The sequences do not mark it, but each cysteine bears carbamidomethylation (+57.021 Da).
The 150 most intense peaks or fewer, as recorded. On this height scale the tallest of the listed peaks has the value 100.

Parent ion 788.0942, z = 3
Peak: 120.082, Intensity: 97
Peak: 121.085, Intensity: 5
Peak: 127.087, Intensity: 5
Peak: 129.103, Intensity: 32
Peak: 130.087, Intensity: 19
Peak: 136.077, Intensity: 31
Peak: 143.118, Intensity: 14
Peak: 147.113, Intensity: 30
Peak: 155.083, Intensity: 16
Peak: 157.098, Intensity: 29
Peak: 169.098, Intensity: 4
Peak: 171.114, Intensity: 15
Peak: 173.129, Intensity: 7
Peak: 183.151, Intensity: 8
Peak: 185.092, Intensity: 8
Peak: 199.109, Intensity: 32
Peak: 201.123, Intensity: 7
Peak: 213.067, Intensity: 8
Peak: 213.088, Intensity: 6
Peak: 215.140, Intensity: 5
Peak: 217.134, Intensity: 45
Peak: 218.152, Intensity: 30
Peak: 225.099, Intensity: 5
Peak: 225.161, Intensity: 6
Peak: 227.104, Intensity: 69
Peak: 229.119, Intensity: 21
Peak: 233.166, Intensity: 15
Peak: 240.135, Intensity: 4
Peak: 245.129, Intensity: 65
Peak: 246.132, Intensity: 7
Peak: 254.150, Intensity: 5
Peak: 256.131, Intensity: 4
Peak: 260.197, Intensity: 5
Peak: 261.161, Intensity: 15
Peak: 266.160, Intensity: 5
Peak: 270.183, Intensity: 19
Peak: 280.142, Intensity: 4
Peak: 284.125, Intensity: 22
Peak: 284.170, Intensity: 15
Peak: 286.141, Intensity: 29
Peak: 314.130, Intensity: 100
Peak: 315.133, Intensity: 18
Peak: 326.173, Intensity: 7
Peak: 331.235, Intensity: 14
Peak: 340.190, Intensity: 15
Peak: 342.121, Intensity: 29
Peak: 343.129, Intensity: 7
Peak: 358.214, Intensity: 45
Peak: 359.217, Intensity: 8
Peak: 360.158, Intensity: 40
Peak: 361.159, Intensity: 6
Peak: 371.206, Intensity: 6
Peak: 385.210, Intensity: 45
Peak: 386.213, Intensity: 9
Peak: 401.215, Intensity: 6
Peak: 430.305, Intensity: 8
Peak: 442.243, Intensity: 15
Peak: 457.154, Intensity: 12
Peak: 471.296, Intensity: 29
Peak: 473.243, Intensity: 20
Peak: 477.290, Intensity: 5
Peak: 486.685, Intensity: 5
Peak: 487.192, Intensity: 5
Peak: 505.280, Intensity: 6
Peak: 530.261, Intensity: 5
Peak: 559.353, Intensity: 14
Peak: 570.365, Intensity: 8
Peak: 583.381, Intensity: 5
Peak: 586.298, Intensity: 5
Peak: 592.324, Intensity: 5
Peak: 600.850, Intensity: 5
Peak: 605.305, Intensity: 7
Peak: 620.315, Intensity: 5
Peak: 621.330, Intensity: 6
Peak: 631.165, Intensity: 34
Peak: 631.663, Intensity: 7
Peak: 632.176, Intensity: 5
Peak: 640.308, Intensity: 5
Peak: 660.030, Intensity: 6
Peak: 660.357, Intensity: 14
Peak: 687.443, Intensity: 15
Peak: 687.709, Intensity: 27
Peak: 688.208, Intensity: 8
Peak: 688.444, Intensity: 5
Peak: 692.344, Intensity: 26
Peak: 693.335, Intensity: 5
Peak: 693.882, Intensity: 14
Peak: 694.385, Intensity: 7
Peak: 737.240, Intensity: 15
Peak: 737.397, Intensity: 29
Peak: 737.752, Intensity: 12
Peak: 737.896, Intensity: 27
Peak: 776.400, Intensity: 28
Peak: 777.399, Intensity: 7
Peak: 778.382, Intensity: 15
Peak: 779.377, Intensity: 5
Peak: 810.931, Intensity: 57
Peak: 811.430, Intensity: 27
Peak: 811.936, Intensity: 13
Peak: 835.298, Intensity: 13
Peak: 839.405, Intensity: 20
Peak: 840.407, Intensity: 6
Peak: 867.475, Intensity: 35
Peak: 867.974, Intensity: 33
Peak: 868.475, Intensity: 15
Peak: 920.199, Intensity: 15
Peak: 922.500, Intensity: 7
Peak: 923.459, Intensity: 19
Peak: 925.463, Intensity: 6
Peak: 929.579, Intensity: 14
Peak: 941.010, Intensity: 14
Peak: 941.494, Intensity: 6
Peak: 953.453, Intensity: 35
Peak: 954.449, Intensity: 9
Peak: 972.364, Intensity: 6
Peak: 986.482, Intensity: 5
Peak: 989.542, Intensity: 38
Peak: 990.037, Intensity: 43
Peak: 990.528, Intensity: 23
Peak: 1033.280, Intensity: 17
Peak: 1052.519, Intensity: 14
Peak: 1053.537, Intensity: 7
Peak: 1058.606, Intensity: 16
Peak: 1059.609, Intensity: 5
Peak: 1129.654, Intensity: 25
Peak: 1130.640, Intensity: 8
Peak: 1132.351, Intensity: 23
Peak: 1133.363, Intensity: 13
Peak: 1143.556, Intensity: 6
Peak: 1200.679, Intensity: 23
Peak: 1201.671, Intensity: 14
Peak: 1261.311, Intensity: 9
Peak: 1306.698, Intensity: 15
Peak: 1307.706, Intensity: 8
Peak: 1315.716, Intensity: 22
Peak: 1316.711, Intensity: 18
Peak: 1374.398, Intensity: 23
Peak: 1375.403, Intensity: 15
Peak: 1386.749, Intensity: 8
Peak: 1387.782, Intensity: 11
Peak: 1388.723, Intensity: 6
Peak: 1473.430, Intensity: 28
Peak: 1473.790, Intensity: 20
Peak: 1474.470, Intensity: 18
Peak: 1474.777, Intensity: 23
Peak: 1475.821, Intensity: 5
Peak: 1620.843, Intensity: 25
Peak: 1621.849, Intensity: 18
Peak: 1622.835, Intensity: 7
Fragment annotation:
| m/z | ion |
|---|---|
| 147.113 | y1 +K |
| 218.152 | y2 +A |
| 331.235 | y3 +I |
| 430.305 | y4 +V |
| 559.353 | y5 +E |
| 687.443 | y6 +K |
| 929.579 | y8 +EL |
| 1058.606 | y9 +E |
| 1129.654 | y10 +A |
| 1200.679 | y11 +A |
| 600.850 | y11²⁺ |
| 1315.716 | y12 +D |
| 1386.749 | y13 +A |
| 693.882 | y13²⁺ |
| 1473.790 | y14 +S |
| 737.397 | y14²⁺ |
| 1620.843 | y15 +F |
| 810.931 | y15²⁺ |
| 867.475 | y16²⁺ +L |
| 941.010 | y17²⁺ +F |
| 989.542 | y18²⁺ +P |
| 157.098 | b2 +VG |
| 270.183 | b3 +I |
| 385.210 | b4 +D |
| 130.087 | y1-NH3 |
| 201.123 | y2-NH3 |
| 129.103 | a2 |
| 286.141 | GID internal |
| 326.173 | IDP internal |
| 358.214 | PFL internal |
| 360.158 | DPF internal |
| 473.243 | IDPF internal |
| 505.280 | PFLF internal |
| 120.082 | imm(F) |
| 121.085 | imm(F) iso1 |
| 359.217 | PFL internal iso1 |
| 361.159 | DPF internal iso1 |
| 386.213 | b4 iso1 |
| 688.444 | y6 iso1 |
| 694.385 | y13²⁺ iso1 |
| 737.896 | y14²⁺ iso1 |
| 811.430 | y15²⁺ iso1 |
| 811.936 | y15²⁺ iso2 |
| 867.974 | y16²⁺ iso1 |
| 868.475 | y16²⁺ iso2 |
| 990.037 | y18²⁺ iso1 |
| 1059.609 | y9 iso1 |
| 1316.711 | y12 iso1 |
| 1621.849 | y15 iso1 |
Best candidate: VGIDPFLFSADAAEELKEVIAK
Confidence: 0.99
Mods: none
Formula: C109H172N24O34
Calculated monoisotopic mass: 2361.2468 Da
Intensity explained: 43%
Backbone bonds with an ion: 19 of 21
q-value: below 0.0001
Stretches of unproven order: V1-G2, E15-L16

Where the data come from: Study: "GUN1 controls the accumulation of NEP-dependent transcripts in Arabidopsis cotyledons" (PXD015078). The analysed material came from Arabidopsis thaliana. Soluble proteins from ground 6 DAS seedlings in HEPES buffer, short SDS-PAGE, in-gel trypsin digestion; nanoLC on a 40 cm C18 column, 60 min gradient, Q Exactive HF DDA (top 30). Recorded for this sample: strain: Col-0; genotype: wild type; material: seedlings (cotyledons); treatment: lincomycin; time: 6 days after sowing; extract: soluble protein fraction. Proteins were digested with trypsin.